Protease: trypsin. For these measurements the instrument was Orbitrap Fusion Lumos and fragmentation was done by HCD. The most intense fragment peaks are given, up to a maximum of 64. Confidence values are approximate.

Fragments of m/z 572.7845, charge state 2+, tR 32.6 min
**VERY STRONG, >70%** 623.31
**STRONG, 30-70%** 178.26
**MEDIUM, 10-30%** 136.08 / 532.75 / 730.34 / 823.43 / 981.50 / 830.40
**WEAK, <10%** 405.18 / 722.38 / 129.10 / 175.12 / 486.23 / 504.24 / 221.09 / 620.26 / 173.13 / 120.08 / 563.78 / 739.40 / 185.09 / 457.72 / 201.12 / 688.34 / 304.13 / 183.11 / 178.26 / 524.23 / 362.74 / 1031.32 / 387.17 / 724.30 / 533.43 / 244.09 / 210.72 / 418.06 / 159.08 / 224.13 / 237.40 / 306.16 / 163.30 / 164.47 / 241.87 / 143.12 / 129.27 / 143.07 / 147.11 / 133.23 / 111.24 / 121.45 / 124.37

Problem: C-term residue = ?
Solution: Arginine, symbol R.

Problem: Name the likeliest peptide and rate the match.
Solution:
- YGTTVPYTSR: 0.99

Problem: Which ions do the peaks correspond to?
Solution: 136.08 [imm Y]; 159.08 [internal GT]; 173.13 [internal TV-CO]; 175.12 [y1]; 183.11 [internal TV-H2O]; 201.12 [internal TV]; 221.09 [b2]; 304.13 [b3-H2O]; 405.18 [b4-H2O]; 504.24 [b5-H2O]; 563.78 [precursor-H2O(2+)]; 623.31 [y5]; 722.38 [y6]; 823.43 [y7]; 981.50 [y9]

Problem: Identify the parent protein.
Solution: MAGUK p55 scaffold protein 2 (MPP2, A0A096P5Y8, Papio anubis), residues 421 to 430.